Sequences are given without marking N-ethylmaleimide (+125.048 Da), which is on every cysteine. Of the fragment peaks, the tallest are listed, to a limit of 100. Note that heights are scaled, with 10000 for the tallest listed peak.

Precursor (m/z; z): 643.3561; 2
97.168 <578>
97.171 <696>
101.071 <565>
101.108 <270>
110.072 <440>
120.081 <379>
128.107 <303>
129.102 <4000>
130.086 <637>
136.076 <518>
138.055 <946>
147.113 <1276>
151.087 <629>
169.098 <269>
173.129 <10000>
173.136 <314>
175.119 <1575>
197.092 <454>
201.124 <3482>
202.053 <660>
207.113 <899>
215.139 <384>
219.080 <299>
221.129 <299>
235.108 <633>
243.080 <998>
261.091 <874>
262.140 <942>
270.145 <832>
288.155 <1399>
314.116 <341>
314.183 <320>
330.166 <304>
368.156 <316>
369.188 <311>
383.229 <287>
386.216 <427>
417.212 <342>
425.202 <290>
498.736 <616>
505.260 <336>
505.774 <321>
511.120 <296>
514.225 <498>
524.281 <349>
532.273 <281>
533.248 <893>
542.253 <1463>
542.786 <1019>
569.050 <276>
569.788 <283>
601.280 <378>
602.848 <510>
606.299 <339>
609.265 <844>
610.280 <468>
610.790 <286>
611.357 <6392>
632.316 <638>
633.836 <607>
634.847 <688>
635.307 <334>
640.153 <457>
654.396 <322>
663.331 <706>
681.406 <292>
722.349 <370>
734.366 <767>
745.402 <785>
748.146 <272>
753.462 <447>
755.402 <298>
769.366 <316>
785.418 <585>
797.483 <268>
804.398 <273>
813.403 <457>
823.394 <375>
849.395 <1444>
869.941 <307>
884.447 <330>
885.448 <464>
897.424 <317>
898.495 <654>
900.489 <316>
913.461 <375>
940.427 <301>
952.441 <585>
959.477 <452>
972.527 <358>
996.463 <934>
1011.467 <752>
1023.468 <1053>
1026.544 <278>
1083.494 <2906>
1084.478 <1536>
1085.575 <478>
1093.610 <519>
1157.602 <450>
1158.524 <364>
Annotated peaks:
175.12  y1+
386.22  y3+
533.25  y4+
632.32  y5+
745.40  y6+
972.53  y8+
1157.60  y10+
314.18  b3+
654.40  b6+
753.46  b7+
900.49  b8+
369.19  y3-NH3+
681.41  y6-CH4SO+
1093.61  y10-CH4SO+
169.10  b2-NH3+
524.28  b5-NH3+
101.11  a1+
611.36  prec-CH4SO++
634.85  prec-NH3++
101.07  imm Q
First choice: KGQNLLVM[Oxidation]PNR (0.90)
Modified residues: oxidation on M8
Elemental formula: C54H96N18O16S
Theoretical neutral mass: 1284.6972 Da
Explained intensity: 21%
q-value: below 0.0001
Protein: Elongation factor 1 alpha-like factor (eRF3, P91944)
Location: 451-461
Precursor neutral mass: 1284.698 Da
Probable second peptide in the scan: SISIEIKHDDK [z=2] - y1+ 147.11, b2+ 201.12, y2+ 262.14, b3+ 288.16, y4+ 514.23, y6+ 755.40, y7+ 884.45

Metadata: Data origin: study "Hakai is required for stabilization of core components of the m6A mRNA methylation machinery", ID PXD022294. Organism: Drosophila melanogaster. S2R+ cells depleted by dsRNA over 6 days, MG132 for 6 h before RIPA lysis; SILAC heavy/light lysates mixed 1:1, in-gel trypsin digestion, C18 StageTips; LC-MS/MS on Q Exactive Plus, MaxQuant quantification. Sample conditions: strain: S2R+; material: cells; genotype: control knockdown (lacZ dsRNA). The digesting enzyme was trypsin. These are HCD spectra acquired on Q Exactive Plus.